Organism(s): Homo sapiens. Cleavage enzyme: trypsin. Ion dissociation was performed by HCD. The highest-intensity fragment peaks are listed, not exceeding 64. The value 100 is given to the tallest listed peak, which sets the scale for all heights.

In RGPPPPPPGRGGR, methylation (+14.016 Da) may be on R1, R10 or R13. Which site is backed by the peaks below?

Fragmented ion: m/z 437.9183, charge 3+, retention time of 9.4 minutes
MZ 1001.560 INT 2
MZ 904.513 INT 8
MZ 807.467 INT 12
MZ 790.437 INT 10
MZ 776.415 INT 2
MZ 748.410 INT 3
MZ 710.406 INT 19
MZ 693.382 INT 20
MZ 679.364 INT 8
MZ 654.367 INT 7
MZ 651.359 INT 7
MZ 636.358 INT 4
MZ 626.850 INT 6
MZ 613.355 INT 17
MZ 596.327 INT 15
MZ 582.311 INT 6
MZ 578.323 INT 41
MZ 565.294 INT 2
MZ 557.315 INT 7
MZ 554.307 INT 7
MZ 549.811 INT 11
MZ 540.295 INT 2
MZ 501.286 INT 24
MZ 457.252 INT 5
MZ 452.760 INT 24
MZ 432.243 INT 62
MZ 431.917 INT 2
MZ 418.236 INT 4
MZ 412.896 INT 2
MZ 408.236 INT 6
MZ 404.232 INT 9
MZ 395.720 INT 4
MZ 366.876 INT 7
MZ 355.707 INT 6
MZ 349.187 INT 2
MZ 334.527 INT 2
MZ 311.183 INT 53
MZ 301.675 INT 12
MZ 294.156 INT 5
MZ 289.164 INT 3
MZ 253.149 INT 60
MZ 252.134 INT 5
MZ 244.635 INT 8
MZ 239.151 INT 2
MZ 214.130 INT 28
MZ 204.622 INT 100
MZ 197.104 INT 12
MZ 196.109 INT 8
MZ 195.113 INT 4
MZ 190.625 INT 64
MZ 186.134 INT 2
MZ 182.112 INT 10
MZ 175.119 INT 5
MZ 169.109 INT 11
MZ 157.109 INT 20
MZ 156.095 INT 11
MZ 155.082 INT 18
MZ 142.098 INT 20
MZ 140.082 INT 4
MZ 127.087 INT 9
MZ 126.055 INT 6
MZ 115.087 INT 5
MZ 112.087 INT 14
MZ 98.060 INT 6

Assigned site R10: RGPPPPPPGR[Methyl]GGR. The fragment evidence, y1 at 175.119 and y3 at 289.164, agrees with R10 but not with R13. The ions b4^2 at 204.622, b5^2 at 253.149 and b3 at 311.183 fit R10 and not R1.

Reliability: secure
Fragment ions: 175.12 y1, 289.16 y3, 613.36 y6, 710.41 y7, 355.71 y7^2, 807.47 y8, 404.23 y8^2, 904.51 y9, 452.76 y9^2, 1001.56 y10, 501.29 y10^2, 334.53 y10^3, 549.81 y11^2, 366.88 y11^3, 578.32 y12^2, 214.13 b2, 311.18 b3, 156.10 b3^2, 408.24 b4, 204.62 b4^2, 253.15 b5^2, 301.68 b6^2, 157.11 y1-H2O, 596.33 y6-NH3, 693.38 y7-NH3, 790.44 y8-NH3, 395.72 y8-NH3^2, 197.10 b2-NH3, 294.16 b3-NH3, 196.11 b4-NH3^2, 244.64 b5-NH3^2, 418.24 b9-H2O^2, 186.13 a2, 431.92 p-H2O^3, 432.24 p-NH3^3, 127.09 internal GP-CO, 155.08 internal GP, 195.11 internal PP, 252.13 internal GPP, 349.19 internal GPPP, 112.09 R-NH3 immonium